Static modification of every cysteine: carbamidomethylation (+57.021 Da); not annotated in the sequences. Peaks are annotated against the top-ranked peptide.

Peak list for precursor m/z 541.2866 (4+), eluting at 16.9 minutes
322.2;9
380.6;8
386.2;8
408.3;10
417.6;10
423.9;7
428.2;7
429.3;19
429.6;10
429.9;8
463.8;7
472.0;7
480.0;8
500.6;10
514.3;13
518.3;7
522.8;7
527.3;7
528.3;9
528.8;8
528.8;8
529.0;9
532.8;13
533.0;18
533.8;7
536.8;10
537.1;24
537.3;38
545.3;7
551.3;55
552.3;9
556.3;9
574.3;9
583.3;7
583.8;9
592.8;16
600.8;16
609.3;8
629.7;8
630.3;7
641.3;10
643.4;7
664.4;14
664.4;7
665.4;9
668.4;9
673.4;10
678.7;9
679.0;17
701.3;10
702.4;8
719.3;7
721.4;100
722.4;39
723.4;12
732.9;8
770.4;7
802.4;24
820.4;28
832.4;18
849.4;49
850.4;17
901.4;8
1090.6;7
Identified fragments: {"322.2": "y2", "408.3": "b7^2", "500.6": "b13^3", "551.3": "y4", "552.3": "y4 iso1", "600.8": "b10^2", "641.3": "y16^3", "664.4": "y5", "668.4": "b6-H2O", "679.0": "y17^3", "721.4": "y6", "722.4": "y6 iso1", "832.4": "y7-NH3", "849.4": "y7", "850.4": "y7 iso1", "1090.6": "y9"}
Candidate peptides:
1. KLSRSNEKEQLQGLNDRF: 99%
Formula: C91H152N30O31
Explained intensity: 43%
Protein match: Neurofilament medium polypeptide (NEFM, P07197)

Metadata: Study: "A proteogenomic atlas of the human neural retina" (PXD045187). Sample from Homo sapiens. Experimental condition: material: neural retina; clinical group: healthy (no visual impairment). Proteins were cut into peptides with chymotrypsin. Spectra from timsTOF Pro 2. Low-resolution MS/MS; allow 0.5 m/z on fragment masses.